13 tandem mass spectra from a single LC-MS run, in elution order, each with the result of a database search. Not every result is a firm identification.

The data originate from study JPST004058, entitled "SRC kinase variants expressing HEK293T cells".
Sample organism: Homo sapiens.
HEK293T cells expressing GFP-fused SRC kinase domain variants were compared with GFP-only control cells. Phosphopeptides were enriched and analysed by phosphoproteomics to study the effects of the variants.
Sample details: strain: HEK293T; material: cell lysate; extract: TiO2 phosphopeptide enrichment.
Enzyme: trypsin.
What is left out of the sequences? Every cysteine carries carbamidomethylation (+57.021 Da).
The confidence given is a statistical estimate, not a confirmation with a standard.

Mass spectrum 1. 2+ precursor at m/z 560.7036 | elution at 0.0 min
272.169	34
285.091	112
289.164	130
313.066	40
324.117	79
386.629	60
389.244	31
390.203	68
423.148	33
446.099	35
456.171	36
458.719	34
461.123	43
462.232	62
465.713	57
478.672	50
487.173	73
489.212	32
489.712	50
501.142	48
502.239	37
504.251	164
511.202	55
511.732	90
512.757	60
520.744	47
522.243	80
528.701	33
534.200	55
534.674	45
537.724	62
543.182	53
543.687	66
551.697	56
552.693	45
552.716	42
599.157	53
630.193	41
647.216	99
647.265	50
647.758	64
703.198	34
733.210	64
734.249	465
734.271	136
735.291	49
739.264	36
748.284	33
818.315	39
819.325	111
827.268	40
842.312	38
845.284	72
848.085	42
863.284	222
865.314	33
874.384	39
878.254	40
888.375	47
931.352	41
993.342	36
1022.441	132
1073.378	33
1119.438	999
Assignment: EQESY[+79.9663]DNR (almost certain, 98%)
Share of listed intensity explained: 26%; Cleavages seen: 4 of 7; Species: Homo sapiens
Peak identities: y2 289.164 | y4^2 324.117 | y6-18^2 423.148 | internal-SY[+79.9663]D 446.099 | b4-18 456.171 | y7-18^2 487.173 | precursor-18^2 551.697 | y4-17 630.193 | y4 647.216 | y5 734.249 | y6-18 845.284 | y6 863.284

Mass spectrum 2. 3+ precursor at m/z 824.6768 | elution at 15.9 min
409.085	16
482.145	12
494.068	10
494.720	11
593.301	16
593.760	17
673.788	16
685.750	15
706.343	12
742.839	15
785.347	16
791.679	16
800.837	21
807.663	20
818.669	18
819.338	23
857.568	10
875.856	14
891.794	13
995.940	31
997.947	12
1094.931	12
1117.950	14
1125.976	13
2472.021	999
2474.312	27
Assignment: THY[+79.9663]PAQQGEYQTHQPVY[+79.9663]HK (about even, 40%); alternatively THY[+79.9663]PAQQGEY[+79.9663]QTHQPVYHK (less likely, 5%); alternatively THY[+79.9663]PAQQGEYQT[+79.9663]HQPVYHK (less likely, 5%)
These differ only in where the modification sits.
Peak identities for the leading candidate: b3 482.145 | y7^2 494.720 | precursor-18^3 818.669 | y16^2 995.940 | b17^2 1094.931 | precursor 2472.021

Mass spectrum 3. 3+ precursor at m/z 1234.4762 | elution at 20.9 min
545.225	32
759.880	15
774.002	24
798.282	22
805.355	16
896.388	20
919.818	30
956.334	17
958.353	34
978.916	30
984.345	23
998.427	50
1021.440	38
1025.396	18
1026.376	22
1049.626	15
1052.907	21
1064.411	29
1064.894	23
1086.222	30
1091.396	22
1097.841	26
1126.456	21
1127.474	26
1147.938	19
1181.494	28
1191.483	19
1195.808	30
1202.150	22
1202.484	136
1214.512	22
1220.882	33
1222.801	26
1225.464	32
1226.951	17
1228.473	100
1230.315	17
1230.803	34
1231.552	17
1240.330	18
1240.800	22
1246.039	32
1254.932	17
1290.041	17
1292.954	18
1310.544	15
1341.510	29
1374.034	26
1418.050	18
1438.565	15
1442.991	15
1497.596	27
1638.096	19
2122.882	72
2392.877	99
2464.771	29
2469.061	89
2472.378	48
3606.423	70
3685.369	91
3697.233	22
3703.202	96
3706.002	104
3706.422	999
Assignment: KEGGGDS[+79.9663]SASS[+79.9663]PTEEEQEQGEIGACSDEGTAQEGK (less likely, 35%); alternatively KEGGGDSS[+79.9663]ASS[+79.9663]PTEEEQEQGEIGACSDEGTAQEGK (less likely, 35%); alternatively KEGGGDSSAS[+79.9663]S[+79.9663]PTEEEQEQGEIGACSDEGTAQEGK (less likely, 10%)
These differ only in where the modification sits.
Species: Homo sapiens
Peak identities for the leading candidate: b8 798.282 | b10 956.334 | y10 1021.440 | b21-98^2 1091.396 | y21^2 1126.456 | b22-98^2 1147.938 | y11 1181.494 | b23^2 1225.464 | precursor-18^3 1228.473 | y24^2 1290.041 | y20 2122.882 | b22 2392.877

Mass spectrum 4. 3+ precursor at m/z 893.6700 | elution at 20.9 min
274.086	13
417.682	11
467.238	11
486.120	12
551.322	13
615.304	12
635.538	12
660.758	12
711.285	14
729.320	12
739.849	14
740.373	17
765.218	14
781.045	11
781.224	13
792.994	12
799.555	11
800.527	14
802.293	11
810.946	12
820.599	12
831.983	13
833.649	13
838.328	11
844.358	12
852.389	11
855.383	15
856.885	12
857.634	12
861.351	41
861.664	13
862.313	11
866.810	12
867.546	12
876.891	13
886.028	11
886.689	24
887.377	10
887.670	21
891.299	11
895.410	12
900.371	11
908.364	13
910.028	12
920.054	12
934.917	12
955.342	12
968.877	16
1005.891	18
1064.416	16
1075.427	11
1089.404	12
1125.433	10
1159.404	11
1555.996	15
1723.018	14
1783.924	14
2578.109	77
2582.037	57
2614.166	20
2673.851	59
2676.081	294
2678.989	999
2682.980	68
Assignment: none found

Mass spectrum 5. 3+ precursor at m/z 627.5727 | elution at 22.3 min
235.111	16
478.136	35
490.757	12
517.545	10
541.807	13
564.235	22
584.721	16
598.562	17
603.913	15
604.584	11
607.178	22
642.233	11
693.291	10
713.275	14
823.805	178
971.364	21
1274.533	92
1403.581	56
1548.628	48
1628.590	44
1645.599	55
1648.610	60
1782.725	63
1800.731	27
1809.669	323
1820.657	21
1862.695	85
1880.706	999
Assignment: AYY[+79.9663]EFREEAY[+79.9663]HSR (highly likely, 95%)
Share of listed intensity explained: 81%; Cleavages seen: 8 of 12; Species: Homo sapiens
Peak identities: b2 235.111 | b3 478.136 | y8^2 564.235 | b8^2 584.721 | b4 607.178 | y4 642.233 | y10-18^2 693.291 | y5 713.275 | y11^2 823.805 | y7 971.364 | y9 1274.533 | y10 1403.581 | y11-18 1628.590 | y12 1809.669 | precursor 1880.706

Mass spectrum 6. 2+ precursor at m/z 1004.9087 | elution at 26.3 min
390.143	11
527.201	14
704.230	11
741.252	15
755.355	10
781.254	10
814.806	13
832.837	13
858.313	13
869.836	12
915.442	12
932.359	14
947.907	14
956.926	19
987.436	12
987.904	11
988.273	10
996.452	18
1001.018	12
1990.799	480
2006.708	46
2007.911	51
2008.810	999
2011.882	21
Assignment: ETGGTY[+79.9663]HVILDESHY[+79.9663]K (more likely than not, 70%); alternatively ETGGT[+79.9663]YHVILDESHY[+79.9663]K (less likely, 15%)
These differ only in where the modification sits.
Peak identities for the leading candidate: y2 390.143 | y3 527.201 | y12^2 832.837 | y6 858.313 | precursor 2008.810

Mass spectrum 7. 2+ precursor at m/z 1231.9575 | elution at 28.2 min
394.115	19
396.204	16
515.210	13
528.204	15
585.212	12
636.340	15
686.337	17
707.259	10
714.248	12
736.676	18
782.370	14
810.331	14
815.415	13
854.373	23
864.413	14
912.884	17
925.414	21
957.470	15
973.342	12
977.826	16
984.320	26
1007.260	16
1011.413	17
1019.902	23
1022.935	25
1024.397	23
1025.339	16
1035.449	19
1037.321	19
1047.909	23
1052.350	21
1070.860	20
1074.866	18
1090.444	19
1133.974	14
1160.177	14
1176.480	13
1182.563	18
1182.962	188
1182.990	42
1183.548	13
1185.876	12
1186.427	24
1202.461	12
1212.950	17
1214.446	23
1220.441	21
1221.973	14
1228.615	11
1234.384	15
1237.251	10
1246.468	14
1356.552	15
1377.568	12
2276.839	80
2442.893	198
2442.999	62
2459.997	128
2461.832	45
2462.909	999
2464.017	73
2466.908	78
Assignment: DAPGEDEEEDGVS[+79.9663]EAAS[+79.9663]LEEPK (about even, 60%)
Peak identities: b6 585.212 | b7 714.248 | y9-18 1035.449 | precursor-98^2 1182.962 | y10-18 1202.461 | y10 1220.441 | y20 2276.839 | precursor 2462.909

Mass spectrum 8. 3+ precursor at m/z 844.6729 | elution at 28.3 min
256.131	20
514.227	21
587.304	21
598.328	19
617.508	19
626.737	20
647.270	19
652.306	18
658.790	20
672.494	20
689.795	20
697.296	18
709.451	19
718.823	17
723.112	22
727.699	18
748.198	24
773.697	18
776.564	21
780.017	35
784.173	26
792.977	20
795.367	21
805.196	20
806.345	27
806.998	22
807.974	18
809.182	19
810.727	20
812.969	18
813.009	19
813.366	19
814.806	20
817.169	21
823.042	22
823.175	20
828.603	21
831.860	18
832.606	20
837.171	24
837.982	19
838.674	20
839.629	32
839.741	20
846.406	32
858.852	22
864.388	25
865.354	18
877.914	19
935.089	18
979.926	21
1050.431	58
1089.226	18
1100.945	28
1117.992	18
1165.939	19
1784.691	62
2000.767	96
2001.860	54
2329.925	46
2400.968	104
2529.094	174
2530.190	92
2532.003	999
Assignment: MAETVDTSEMVNGATEQRTS[+79.9663]S[+79.9663]K (less likely, 15%); alternatively MAETVDTS[+79.9663]EMVNGATEQRTSS[+79.9663]K (less likely, 10%); alternatively MAETVDTSEMVNGAT[+79.9663]EQRTSS[+79.9663]K (less likely, 10%); alternatively MAETVDTS[+79.9663]EMVNGATEQRTS[+79.9663]SK (less likely, 10%)
These differ only in where the modification sits.
Peak identities for the leading candidate: b6 647.270 | precursor-18^3 838.674 | y18^2 1050.431 | y19^2 1100.945 | y15 1784.691 | y17 2000.767 | y18-98 2001.860 | y20 2329.925 | y21 2400.968 | precursor 2532.003

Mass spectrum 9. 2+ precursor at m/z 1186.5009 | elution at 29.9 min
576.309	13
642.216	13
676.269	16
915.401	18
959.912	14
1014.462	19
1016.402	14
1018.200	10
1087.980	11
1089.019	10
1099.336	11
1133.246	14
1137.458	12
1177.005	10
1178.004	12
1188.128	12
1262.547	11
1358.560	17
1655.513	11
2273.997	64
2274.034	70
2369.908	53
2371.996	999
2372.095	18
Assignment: TPAAPAS[+79.9663]PAAVPSEGSGGS[+79.9663]TTGWR (less likely, 15%); alternatively TPAAPAS[+79.9663]PAAVPSEGS[+79.9663]GGSTTGWR (less likely, 10%); alternatively TPAAPAS[+79.9663]PAAVPSEGSGGSTT[+79.9663]GWR (less likely, 5%); alternatively TPAAPAS[+79.9663]PAAVPSEGSGGST[+79.9663]TGWR (less likely, 5%)
These differ only in where the modification sits.
Peak identities for the leading candidate: b7 676.269 | b10 915.401 | b11 1014.462 | y20^2 1016.402 | precursor-17^2 1178.004 | y13 1358.560 | precursor 2371.996

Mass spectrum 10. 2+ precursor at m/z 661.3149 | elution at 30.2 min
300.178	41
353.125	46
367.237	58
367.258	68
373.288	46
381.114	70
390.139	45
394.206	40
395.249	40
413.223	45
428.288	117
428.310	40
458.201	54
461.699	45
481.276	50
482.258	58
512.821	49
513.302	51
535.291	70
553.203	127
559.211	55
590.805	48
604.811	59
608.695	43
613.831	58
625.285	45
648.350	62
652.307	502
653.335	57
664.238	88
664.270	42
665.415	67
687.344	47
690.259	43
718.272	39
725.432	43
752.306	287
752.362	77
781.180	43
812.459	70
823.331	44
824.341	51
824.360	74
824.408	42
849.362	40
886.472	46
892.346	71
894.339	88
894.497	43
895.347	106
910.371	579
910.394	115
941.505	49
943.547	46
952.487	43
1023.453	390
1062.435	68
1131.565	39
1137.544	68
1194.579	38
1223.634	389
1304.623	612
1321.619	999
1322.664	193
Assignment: QGLISAAQYY[+79.9663]K (highly likely, 90%); alternatively QGLISAAQY[+79.9663]YK (less likely, 10%)
These differ only in where the modification sits.
Share of listed intensity explained: 45%; Cleavages seen: 6 of 10; Species: Homo sapiens
Peak identities for the leading candidate: y2 390.139 | b5-18 481.276 | b5-17 482.258 | y3 553.203 | precursor-18^2 652.307 | y4-17 664.238 | y5 752.306 | y6 823.331 | y7-18 892.346 | y7 910.371 | y8 1023.453 | precursor 1321.619

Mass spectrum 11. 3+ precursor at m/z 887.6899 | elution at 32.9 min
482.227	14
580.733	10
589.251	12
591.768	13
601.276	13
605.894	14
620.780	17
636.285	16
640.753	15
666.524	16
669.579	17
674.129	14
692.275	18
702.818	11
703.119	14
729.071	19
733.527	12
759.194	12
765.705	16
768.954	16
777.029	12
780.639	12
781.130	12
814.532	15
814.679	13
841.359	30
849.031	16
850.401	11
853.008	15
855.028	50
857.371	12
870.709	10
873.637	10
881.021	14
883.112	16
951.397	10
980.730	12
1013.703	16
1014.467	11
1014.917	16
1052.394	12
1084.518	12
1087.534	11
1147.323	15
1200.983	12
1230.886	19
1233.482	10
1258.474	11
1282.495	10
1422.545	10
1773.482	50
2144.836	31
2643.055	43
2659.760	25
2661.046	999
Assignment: PTGDFDSKPS[+79.9663]WADQVEEEGEDDK (about even, 45%); alternatively PTGDFDS[+79.9663]KPSWADQVEEEGEDDK (about even, 40%)
These differ only in where the modification sits.
Species: Homo sapiens
Peak identities for the leading candidate: y10-17^2 580.733 | y10^2 589.251 | b12-98^2 636.285 | b11-18^2 640.753 | y6 692.275 | precursor-98^3 855.028 | b10-98 1014.467 | y17^2 1014.917 | y22^2 1282.495 | precursor 2661.046

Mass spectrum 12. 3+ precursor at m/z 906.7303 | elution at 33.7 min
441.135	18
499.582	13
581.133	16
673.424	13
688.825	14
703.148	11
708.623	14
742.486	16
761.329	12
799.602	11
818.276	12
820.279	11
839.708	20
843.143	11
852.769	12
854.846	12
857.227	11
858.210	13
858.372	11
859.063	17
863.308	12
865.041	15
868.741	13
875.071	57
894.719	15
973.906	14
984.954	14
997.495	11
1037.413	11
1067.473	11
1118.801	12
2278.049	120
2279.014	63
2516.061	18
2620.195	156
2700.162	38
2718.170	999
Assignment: TTGT[+79.9663]PPDSSLVTY[+79.9663]ELHSRPEQDK (less likely, 30%); alternatively TT[+79.9663]GTPPDSSLVTY[+79.9663]ELHSRPEQDK (less likely, 10%); alternatively T[+79.9663]TGTPPDSSLVTY[+79.9663]ELHSRPEQDK (less likely, 5%); alternatively TTGT[+79.9663]PPDSSLVTYELHS[+79.9663]RPEQDK (less likely, 5%)
These differ only in where the modification sits.
Peak identities for the leading candidate: b4 441.135 | y16^2 984.954 | b10 1037.413 | y19 2278.049 | y21 2516.061 | precursor 2718.170

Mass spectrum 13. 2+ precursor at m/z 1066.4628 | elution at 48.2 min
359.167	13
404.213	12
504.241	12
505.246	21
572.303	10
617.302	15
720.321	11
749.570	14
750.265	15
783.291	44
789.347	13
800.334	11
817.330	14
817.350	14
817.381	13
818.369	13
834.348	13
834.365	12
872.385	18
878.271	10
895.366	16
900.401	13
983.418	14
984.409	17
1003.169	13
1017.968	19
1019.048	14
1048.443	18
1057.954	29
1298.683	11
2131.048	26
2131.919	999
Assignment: EGFGLSENPFASLS[+79.9663]PDEQK (highly likely, 90%)
Share of listed intensity explained: 77%; Cleavages seen: 6 of 18; Species: Homo sapiens
Peak identities: y3 404.213 | b5 504.241 | b7 720.321 | y6 783.291 | b8-17 817.330 | b8 834.365 | y8 983.418 | precursor-17^2 1057.954 | precursor 2131.919